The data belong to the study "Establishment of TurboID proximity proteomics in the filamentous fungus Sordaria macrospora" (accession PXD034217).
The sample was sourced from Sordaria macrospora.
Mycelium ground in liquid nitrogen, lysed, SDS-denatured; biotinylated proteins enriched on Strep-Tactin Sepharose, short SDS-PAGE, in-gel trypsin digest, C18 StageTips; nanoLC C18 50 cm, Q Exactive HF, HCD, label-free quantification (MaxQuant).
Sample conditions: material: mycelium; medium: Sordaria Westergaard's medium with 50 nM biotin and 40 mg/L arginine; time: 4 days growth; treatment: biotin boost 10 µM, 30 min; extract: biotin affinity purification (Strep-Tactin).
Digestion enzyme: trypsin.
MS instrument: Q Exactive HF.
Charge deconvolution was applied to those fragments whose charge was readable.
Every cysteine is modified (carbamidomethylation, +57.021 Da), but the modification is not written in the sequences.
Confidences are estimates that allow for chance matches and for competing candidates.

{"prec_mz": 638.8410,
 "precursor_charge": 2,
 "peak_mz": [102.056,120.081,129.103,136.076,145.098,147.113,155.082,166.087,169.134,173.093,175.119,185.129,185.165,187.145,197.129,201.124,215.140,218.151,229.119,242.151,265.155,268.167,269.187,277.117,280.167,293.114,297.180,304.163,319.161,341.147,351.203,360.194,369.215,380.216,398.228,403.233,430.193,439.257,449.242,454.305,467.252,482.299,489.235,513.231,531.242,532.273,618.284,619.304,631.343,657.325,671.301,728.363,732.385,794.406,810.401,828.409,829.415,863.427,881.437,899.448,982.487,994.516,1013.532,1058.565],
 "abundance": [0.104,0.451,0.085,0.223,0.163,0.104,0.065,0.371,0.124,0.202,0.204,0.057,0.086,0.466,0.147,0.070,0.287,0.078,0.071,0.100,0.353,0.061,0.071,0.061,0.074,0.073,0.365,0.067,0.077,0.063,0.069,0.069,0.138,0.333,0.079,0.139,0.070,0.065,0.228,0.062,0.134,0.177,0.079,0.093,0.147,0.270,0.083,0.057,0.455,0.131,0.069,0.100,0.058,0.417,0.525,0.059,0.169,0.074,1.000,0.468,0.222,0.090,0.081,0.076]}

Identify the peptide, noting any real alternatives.
TAEQTPLSALVF, probability 99%

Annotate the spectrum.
{"immonium E": 102.06, "immonium F": 120.08, "a2": 145.10, "b2-H2O": 155.08, "y1": 166.09, "b2": 173.09, "y2": 265.16, "internal-PLSA": 369.22, "b4": 430.19, "internal-PLSAL": 482.30, "b5-H2O": 513.23, "b5": 531.24, "b8-H2O": 810.40, "b8": 828.41, "b9-H2O": 881.44, "b9": 899.45, "b10-H2O": 994.52}

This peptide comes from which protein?
Aldehyde dehydrogenase (SMACR_08869, A0A8S8ZEQ2), residues 191 to 202.

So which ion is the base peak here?
The signal at m/z 881.437 is annotated b9-H2O: the first 9 residues (TAEQTPLSA), charge 1+ after loss of water.